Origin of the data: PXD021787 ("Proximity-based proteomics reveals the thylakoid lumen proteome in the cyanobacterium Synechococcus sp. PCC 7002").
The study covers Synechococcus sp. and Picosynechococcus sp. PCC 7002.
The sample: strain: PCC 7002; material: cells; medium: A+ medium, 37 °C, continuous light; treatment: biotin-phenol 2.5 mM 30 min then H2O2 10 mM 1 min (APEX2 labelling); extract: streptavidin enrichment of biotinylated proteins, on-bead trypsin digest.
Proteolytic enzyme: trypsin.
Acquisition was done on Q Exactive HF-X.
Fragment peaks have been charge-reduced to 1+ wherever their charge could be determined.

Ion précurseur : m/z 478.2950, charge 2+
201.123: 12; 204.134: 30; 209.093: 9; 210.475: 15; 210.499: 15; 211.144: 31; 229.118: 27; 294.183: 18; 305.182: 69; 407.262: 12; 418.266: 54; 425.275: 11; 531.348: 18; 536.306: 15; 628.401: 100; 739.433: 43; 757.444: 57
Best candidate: VVEPILTGK [0.99]
Modified residues: none
Elemental formula: C44H78N10O13
Calculated mass: 954.5750 Da
Error: +0.5 ppm
Share of listed intensity explained: 84%
Cleavages seen: 6 of 8
Source protein: NAD(P)H-quinone oxidoreductase subunit K (ndhK, B1XMK4)
Position in protein: 200-208
Order taken from the database: G8-K9
Matched peaks:
201.123: 12 <y4-NH3 2+>; 204.134: 30 <y2>; 209.093: 9 <?>; 210.475: 15 <?>; 210.499: 15 <?>; 211.144: 31 <internal PI>; 229.118: 27 <internal VE>; 294.183: 18 <?>; 305.182: 69 <y3>; 407.262: 12 <?>; 418.266: 54 <y4>; 425.275: 11 <internal PILT>; 531.348: 18 <y5>; 536.306: 15 <?>; 628.401: 100 <y6>; 739.433: 43 <y7-H2O>; 757.444: 57 <y7>